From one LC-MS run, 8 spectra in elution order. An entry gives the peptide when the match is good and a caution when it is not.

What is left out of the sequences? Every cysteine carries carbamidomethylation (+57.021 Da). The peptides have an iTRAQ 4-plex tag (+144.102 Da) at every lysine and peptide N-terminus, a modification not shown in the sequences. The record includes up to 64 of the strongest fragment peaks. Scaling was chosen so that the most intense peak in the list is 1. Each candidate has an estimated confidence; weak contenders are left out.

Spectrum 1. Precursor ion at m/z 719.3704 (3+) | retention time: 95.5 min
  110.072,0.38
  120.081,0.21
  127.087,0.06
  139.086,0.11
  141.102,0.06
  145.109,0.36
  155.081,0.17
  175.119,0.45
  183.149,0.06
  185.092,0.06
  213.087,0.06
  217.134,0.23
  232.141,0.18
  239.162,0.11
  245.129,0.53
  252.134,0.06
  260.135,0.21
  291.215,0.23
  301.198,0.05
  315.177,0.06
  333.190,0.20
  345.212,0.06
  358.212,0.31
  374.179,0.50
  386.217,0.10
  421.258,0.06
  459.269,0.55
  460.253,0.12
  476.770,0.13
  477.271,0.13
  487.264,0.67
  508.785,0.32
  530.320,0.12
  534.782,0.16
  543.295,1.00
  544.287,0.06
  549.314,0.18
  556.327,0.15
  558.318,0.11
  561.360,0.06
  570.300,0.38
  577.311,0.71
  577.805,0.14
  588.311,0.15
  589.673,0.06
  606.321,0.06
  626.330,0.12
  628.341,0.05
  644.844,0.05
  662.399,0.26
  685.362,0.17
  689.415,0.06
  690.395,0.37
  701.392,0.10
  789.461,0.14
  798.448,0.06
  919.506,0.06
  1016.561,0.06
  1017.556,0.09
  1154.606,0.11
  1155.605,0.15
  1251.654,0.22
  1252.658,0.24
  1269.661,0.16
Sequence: STPFIVPSS[+79.9663]PTEQGGRK
Chance of being right: 90%
Competing matches: STPFIVPS[+79.9663]SPTEQGGRK, 5%
Modifications: phosphorylation on S9
Molecular formula: C86[13C]6H151N24[15N]2O31P
Cleavages seen: 10 of 16
Fragment ions for the first candidate: immonium F (120.081), cleaved tag (145.109), b1 (232.141), y1 (291.215), b2-H2O (315.177), b2 (333.190), y5++ (345.212), internal PFI (358.212), y7++ (460.253), y8++ (508.785), y9-H3PO4++ (543.295), a4 (549.314), y4 (561.360), b4 (577.311), a5 (662.399), y5 (689.415), b5 (690.395), b6 (789.461), y7 (919.506), y8 (1016.561), y11-H3PO4 (1269.661)

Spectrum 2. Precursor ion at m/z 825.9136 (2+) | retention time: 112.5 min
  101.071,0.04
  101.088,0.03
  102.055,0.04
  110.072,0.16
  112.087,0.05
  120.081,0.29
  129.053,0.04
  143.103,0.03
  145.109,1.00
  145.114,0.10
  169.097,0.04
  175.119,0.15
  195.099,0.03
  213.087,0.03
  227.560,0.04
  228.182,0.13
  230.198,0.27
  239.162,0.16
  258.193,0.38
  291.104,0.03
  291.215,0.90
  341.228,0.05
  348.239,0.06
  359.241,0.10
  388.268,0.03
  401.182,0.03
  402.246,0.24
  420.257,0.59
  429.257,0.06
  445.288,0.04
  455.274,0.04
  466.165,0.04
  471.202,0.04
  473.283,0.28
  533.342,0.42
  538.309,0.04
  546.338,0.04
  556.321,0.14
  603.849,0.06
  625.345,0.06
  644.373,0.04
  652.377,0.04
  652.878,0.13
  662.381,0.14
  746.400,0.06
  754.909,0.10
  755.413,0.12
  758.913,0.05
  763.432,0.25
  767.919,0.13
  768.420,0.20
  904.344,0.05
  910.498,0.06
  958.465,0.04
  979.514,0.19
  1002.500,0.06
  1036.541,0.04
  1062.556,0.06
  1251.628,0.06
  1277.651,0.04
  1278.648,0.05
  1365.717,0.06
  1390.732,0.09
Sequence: LTNTS[+79.9663]FTEIEK
Chance of being right: 50%
Competing matches: LTNT[+79.9663]SFTEIEK, 50%
Species: Mus musculus
Fragment ions for the first candidate: immonium E (102.055), immonium F (120.081), cleaved tag (145.109), a1 (230.198), b1 (258.193), y1 (291.215), b2-H2O (341.228), b2 (359.241), y2-H2O (402.246), y2 (420.257), a3 (445.288), b3-H2O (455.274), b3 (473.283), y3 (533.342), b4-H2O (556.321), y4-H2O (644.373), y4 (662.381), y5-NH3 (746.400), y5 (763.432), y6 (910.498), y7-H3PO4 (979.514)

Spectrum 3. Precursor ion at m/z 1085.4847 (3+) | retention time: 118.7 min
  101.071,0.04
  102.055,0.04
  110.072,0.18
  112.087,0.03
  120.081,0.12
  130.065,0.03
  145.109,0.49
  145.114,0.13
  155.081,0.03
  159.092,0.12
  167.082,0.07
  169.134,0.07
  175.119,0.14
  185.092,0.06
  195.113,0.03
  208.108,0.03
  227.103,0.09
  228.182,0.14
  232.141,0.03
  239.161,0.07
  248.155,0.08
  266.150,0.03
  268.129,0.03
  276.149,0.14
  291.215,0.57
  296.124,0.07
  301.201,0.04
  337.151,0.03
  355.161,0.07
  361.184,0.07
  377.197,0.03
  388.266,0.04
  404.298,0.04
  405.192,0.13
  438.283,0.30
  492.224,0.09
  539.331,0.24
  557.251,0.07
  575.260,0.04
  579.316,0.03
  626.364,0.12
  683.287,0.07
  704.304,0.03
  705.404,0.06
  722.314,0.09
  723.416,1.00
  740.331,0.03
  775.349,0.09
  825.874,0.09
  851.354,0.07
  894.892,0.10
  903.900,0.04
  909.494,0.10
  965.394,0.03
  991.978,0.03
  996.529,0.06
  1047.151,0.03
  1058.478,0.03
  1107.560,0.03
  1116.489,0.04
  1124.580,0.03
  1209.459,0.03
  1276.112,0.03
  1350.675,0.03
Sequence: MESTEENEDRLATSS[+79.9663]PEQSWPSTFK
Chance of being right: 80%
Competing matches: MESTEENEDRLATS[+79.9663]SPEQSWPSTFK, 15%
Species: Mus musculus
Fragment ions for the first candidate: immonium Q (101.071), immonium E (102.055), immonium R-NH3 (112.087), immonium F (120.081), cleaved tag (145.109), immonium W (159.092), internal PS-H2O (167.082), internal PS (185.092), internal PE (227.103), a1 (248.155), b1 (276.149), y1 (291.215), internal PEQ-H2O (337.151), internal PEQ (355.161), a2 (377.197), b2 (405.192), y2 (438.283), b3 (492.224), y3 (539.331), b4-H2O (575.260), y4 (626.364), b10++ (683.287), b5-H2O (704.304), y5-H2O (705.404), b5 (722.314), y5 (723.416), b12++ (775.349), b13++ (825.874), b6 (851.354), b15-H3PO4++ (903.900), y6 (909.494), b7 (965.394), y7 (996.529), y8-NH3 (1107.560), y8 (1124.580), b9 (1209.459), y10 (1350.675)

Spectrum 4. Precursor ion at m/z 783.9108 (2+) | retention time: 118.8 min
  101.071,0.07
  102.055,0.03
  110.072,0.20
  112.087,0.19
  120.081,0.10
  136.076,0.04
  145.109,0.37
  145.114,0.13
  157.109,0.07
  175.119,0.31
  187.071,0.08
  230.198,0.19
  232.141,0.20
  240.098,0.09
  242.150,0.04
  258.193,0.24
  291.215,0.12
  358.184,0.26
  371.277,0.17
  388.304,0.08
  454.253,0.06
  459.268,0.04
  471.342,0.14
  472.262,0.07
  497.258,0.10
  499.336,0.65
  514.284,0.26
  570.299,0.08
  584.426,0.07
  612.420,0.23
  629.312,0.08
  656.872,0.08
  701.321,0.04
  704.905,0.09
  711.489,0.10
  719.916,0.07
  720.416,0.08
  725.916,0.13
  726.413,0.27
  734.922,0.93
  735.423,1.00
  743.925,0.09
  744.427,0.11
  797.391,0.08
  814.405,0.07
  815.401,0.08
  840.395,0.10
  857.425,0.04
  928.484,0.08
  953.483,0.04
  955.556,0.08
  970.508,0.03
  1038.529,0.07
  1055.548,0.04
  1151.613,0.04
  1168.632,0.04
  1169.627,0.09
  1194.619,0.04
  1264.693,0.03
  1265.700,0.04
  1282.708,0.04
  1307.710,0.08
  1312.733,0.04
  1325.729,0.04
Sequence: LLQLVEDRGS[+79.9663]GR
Chance of being right: 99%
Competing matches: -
Modifications: phosphorylation on S10
Molecular formula: C60[13C]3H112N20[15N]O23P
Cleavages seen: 8 of 11
Species: Mus musculus
Fragment ions: immonium Q (101.071), immonium E (102.055), immonium R-NH3 (112.087), cleaved tag (145.109), y1-H2O (157.109), y1 (175.119), a1 (230.198), y2 (232.141), internal LQ (242.150), b1 (258.193), y4-H3PO4 (358.184), b2 (371.277), a3 (471.342), b3 (499.336), y5-H3PO4 (514.284), a4 (584.426), b4 (612.420), y6-H3PO4 (629.312), b5 (711.489), p-H3PO4++ (734.922), p-H3PO4++ isotope (735.423), y8-H3PO4 (857.425), b7 (955.556), y9-H3PO4 (970.508)

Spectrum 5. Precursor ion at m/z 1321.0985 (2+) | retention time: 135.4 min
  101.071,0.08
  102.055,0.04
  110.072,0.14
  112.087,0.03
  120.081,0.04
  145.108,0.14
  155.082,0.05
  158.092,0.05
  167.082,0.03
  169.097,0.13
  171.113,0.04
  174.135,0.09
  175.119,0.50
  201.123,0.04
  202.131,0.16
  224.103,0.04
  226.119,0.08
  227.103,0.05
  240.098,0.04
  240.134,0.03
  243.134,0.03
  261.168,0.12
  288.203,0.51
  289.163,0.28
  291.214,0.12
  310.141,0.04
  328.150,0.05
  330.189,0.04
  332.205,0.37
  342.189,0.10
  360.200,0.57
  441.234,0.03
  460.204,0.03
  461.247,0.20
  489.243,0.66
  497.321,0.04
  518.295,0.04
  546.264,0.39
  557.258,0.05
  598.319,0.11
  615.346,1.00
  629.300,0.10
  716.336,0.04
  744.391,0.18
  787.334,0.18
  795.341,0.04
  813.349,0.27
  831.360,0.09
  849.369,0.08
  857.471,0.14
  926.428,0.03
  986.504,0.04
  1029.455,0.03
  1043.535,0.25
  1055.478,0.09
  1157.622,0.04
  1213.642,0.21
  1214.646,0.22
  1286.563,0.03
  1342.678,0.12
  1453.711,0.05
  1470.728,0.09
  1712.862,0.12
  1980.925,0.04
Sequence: GSAEGTS[+79.9663]DLEQEGLGEIEPTEIR
Chance of being right: 70%
Competing matches: GSAEGT[+79.9663]SDLEQEGLGEIEPTEIR, 30%
Species: Mus musculus
Fragment ions for the first candidate: immonium Q (101.071), immonium E (102.055), immonium R-NH3 (112.087), cleaved tag (145.108), y1-NH3 (158.092), internal GL (171.113), a1 (174.135), y1 (175.119), b1 (202.131), internal EP (227.103), internal LE (243.134), a2 (261.168), y2 (288.203), b2 (289.163), internal EPT-H2O (310.141), internal EPT (328.150), a3 (332.205), b3-H2O (342.189), b3 (360.200), internal IEPT (441.234), a4 (461.247), b4 (489.243), y4 (518.295), b5 (546.264), y5-NH3 (598.319), y5 (615.346), b6-H2O (629.300), b7-H3PO4 (716.336), y6 (744.391), b8-H3PO4 (831.360), y7 (857.471), y9 (1043.535), y11 (1213.642), y11 isotope (1214.646), y12 (1342.678), y13-NH3 (1453.711), y15 (1712.862)

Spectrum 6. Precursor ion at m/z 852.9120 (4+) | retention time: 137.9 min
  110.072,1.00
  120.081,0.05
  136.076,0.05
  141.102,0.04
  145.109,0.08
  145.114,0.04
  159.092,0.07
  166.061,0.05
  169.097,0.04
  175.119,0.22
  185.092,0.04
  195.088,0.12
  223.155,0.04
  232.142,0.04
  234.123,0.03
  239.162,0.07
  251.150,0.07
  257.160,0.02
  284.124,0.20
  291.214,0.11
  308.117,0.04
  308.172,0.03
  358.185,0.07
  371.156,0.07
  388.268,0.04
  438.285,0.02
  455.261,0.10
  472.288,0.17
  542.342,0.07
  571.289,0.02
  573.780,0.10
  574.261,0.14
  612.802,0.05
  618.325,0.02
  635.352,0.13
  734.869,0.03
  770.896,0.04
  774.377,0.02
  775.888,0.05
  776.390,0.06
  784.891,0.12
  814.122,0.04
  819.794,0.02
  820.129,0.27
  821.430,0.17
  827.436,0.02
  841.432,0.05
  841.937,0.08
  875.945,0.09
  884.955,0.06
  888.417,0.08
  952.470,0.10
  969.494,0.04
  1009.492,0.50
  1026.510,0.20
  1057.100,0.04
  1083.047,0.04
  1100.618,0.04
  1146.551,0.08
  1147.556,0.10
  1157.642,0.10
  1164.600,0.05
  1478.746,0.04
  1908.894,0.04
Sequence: SGS[+79.9663]TDSLNPRPQTTISPADLHGMWYPTVR
Chance of being right: 75%
Competing matches: SGST[+79.9663]DSLNPRPQTTISPADLHGMWYPTVR, 10%; SGSTDS[+79.9663]LNPRPQTTISPADLHGMWYPTVR, 5%; S[+79.9663]GSTDSLNPRPQTTISPADLHGMWYPTVR, 5%
Species: Mus musculus
Fragment ions for the first candidate: immonium H (110.072), immonium Y (136.076), internal PA-CO (141.102), cleaved tag (145.109), immonium W (159.092), internal PA (169.097), y1 (175.119), internal SP (185.092), internal HG (195.088), internal LH-CO (223.155), b1 (232.142), internal LH (251.150), y2-NH3 (257.160), internal PAD (284.124), internal LHG (308.172), b3-H3PO4 (358.185), internal SPAD (371.156), y4-NH3 (455.261), y4 (472.288), b10-H3PO4++ (571.289), y9++ (573.780), b5-H3PO4 (574.261), y5-NH3 (618.325), y5 (635.352), b7-H3PO4 (774.377), b14-H3PO4++ (784.891), y6 (821.430), b15-H3PO4++ (841.432), b15-H3PO4++ isotope (841.937), b16-H3PO4++ (884.955), b8-H3PO4 (888.417), y7 (952.470), y8 (1009.492), b19-H3PO4++ (1026.510), b20-H3PO4++ (1083.047), y9 (1146.551), y9 isotope (1147.556)

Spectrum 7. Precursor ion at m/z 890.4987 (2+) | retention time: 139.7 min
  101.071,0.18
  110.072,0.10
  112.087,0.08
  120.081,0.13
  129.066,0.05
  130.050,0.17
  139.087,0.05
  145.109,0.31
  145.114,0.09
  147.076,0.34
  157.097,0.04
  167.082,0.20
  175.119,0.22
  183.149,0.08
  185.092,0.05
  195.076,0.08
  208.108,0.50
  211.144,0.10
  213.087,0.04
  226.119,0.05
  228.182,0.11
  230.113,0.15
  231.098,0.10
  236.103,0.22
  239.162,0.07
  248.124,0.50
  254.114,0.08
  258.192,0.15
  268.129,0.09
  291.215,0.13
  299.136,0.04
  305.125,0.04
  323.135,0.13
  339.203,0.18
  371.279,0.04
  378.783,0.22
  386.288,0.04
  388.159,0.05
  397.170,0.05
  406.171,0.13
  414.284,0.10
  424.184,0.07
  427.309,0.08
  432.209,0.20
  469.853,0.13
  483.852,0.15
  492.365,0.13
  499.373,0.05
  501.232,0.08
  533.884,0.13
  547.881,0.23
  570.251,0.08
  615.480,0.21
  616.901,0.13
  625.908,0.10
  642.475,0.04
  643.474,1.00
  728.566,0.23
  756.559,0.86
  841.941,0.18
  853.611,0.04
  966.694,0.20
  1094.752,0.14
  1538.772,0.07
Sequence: LLKLPLQSS[+79.9663]PSTQ
Chance of being right: 95%
Competing matches: LLKLPLQS[+79.9663]SPSTQ, 5%
Modifications: phosphorylation on S9
Molecular formula: C71[13C]6H135N18[15N]2O25P
Cleavages seen: 10 of 12
Species: Mus musculus
Fragment ions for the first candidate: immonium Q (101.071), y1-H2O (129.066), y1-NH3 (130.050), cleaved tag (145.109), y1 (147.076), internal PS-CO (157.097), internal PS-H2O (167.082), internal LP-CO (183.149), internal PS (185.092), internal LP (211.144), y2-H2O (230.113), y2-NH3 (231.098), y2 (248.124), b1 (258.192), internal PLQ (339.203), b2 (371.279), internal LK (386.288), y4 (432.209), b6++ (483.852), internal LKL (499.373), y5-H3PO4 (501.232), b7++ (547.881), a3 (615.480), b9-H3PO4++ (625.908), b3 (643.474), a4 (728.566), b4 (756.559), b5 (853.611), b6 (966.694), b7 (1094.752)

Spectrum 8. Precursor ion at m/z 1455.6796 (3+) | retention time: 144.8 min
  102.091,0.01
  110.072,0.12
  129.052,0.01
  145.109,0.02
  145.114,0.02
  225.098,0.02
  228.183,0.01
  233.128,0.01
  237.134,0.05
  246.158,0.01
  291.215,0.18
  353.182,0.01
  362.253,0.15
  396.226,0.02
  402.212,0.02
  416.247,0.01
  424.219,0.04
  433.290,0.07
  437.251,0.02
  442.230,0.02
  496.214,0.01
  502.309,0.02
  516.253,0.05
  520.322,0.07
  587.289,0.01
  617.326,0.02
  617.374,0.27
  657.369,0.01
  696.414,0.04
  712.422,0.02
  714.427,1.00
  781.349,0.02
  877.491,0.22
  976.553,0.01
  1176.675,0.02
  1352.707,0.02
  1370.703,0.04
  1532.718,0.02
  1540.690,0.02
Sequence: TSS[+79.9663]NASTISGRLS[+79.9663]PIMTEQDDLGDGDVHSLVYPPSAAK
Chance of being right: 25%
Competing matches: TS[+79.9663]SNASTISGRLS[+79.9663]PIMTEQDDLGDGDVHSLVYPPSAAK, 20%; TSS[+79.9663]NAS[+79.9663]TISGRLSPIMTEQDDLGDGDVHSLVYPPSAAK, 5%; TSS[+79.9663]NASTIS[+79.9663]GRLSPIMTEQDDLGDGDVHSLVYPPSAAK, 5%; another sequence or form, 45%
Fragment ions for the first candidate: immonium H (110.072), cleaved tag (145.109), internal HS (225.098), internal VH (237.134), b1 (246.158), y1 (291.215), internal PPSA (353.182), y2 (362.253), b3-H3PO4 (402.212), internal PPSAA (424.219), y3 (433.290), internal VHSL (437.251), y4-H2O (502.309), b4-H3PO4 (516.253), y4 (520.322), b5-H3PO4 (587.289), y5 (617.374), y11++ (657.369), y6-H2O (696.414), y6 (714.427), y7 (877.491), y8 (976.553), y10 (1176.675)

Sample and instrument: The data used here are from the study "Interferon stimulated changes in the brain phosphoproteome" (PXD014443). Organism(s): Mus musculus. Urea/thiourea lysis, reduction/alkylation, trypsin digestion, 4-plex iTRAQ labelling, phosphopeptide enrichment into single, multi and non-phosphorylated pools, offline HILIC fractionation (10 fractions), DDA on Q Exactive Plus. Sample conditions: material: primary astrocytes; extract: singly phosphorylated peptides; fraction: 2. Digestion protease: trypsin.